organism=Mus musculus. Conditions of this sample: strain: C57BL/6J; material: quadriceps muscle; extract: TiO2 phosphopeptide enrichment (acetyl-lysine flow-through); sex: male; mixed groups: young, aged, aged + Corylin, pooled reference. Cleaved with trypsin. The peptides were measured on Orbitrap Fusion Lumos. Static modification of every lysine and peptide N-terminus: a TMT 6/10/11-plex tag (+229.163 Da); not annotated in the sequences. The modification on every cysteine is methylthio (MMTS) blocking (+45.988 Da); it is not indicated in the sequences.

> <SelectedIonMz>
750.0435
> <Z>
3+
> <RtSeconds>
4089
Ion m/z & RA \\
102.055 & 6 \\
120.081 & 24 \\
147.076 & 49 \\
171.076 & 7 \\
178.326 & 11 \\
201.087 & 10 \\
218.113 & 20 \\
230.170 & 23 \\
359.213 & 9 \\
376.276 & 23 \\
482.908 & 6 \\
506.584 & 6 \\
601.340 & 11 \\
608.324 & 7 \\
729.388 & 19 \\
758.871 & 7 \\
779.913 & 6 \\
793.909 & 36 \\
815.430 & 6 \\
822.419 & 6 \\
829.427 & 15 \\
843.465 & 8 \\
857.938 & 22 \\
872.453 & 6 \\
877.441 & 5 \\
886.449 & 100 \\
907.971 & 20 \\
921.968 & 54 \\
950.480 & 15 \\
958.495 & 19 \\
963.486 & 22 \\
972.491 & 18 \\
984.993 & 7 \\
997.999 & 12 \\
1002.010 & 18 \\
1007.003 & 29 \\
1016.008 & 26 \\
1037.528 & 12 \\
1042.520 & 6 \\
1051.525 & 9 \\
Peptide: ELEEISERLEEAGGATSAQ (99%)
Explained intensity: 71%; Bonds covered: 13 of 18; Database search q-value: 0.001
Peaks accounted for: 886.449 b14++ | 921.968 b15++ | 147.076 y1 | 793.909 b11++ | 1007.003 b17-H2O++ | 1016.008 b17++ | 230.170 tag ion | 857.938 b13++ | 963.486 b16-H2O++ | 218.113 y2 | 729.388 b10++ | 972.491 b16++ | 829.427 b12++ | 601.340 b3 | 201.087 y2-NH3 | 359.213 b1 | 1051.525 b18++ | 843.465 b5 | 608.324 b8++ | 102.055 E immonium | 1042.520 b18-H2O++ | 877.441 b14-H2O++